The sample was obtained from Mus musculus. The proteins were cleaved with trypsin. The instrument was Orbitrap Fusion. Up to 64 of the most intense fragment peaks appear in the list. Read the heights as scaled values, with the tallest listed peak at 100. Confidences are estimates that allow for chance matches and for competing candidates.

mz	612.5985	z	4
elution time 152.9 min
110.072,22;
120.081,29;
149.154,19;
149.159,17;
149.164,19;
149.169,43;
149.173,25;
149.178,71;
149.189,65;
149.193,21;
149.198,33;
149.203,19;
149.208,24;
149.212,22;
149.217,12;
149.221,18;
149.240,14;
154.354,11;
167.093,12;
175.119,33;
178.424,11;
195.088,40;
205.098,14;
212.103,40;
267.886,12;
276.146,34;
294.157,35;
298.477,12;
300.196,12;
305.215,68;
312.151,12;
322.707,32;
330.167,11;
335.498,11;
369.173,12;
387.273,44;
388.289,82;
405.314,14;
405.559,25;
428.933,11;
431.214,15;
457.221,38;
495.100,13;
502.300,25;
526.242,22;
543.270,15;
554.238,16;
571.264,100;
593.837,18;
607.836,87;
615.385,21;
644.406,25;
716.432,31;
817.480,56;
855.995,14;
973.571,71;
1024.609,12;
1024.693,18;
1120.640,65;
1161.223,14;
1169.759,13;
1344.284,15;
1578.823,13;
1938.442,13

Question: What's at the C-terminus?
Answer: Residue: arginine (R).

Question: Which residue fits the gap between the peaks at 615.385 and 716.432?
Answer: Gap of 101.047 observed, consistent with residue mass 101.048 for threonine (T).

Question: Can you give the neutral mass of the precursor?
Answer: Subtract 1.00728 from the m/z and multiply the result by 4: 2446.365 Da.

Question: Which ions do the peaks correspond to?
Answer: 110.072 -> immonium H; 120.081 -> immonium F; 167.093 -> a2; 175.119 -> y1; 195.088 -> b2; 205.098 -> internal-FG; 212.103 -> internal-NP; 276.146 -> b3-H2O; 294.157 -> b3; 305.215 -> cleaved tag; 330.167 -> internal-TLD; 387.273 -> y3; 405.559 -> b8+++; 431.214 -> internal-TTLD; 457.221 -> b4; 502.300 -> y4; 543.270 -> a5; 554.238 -> b5-NH3; 571.264 -> b5; 607.836 -> b8++; 615.385 -> y5; 644.406 -> internal-PNK[+304.2071]; 716.432 -> y6; 817.480 -> y7; 973.571 -> y9; 1120.640 -> y10

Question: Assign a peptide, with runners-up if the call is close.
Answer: HGVYNPNK[+304.2071]IFGVTTLDIVR (confidence 99%)

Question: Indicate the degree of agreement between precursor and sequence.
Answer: Theoretical m/z 612.5987; mass error -0.3 ppm.